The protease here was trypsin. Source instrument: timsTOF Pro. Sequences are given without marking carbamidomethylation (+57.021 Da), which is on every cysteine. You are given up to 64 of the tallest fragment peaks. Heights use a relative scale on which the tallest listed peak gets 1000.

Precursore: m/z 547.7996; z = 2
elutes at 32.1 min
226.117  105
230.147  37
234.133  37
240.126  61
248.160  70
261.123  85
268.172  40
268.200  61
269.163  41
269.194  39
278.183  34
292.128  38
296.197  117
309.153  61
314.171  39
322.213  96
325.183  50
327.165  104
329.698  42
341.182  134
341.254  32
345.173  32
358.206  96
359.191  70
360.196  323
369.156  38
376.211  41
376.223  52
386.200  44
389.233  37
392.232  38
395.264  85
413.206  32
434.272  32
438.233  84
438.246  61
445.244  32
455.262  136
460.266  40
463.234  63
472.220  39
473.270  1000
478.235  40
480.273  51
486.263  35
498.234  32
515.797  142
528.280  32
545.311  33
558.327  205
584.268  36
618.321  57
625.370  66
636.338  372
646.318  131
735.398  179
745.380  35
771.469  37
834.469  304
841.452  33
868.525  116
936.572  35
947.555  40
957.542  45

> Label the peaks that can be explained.
  248.160 y2 +TK
  376.223 y3 +Q
  473.270 y4 +P
  636.338 y5 +Y
  735.398 y6 +V
  834.469 y7 +V
  947.555 y8 +L
  261.123 b2 +M[Oxidation]L
  360.196 b3 +V
  230.147 y2-H2O
  358.206 y3-H2O
  359.191 y3-NH3
  455.262 y4-H2O
  618.321 y5-H2O
  296.197 b3-CH4SO
  395.264 b4-CH4SO
  558.327 b5-CH4SO
  515.797 parent-CH4SO++
  226.117 int. PQ
  309.153 int. PQT-H2O
  327.165 int. PQT

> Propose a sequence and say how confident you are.
M[Oxidation]LVVYPQTK
Certainty: 99%

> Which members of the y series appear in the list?
y2, y3, y4, y5, y6, y7 and y8.

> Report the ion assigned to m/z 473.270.
The signal at m/z 473.270 is annotated y4: the last 4 residues (PQTK), charge 1+.

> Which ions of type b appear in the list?
b2 and b3.

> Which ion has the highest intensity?
m/z 473.270 corresponds to y4, i.e. the last 4 residues (PQTK), charge 1+.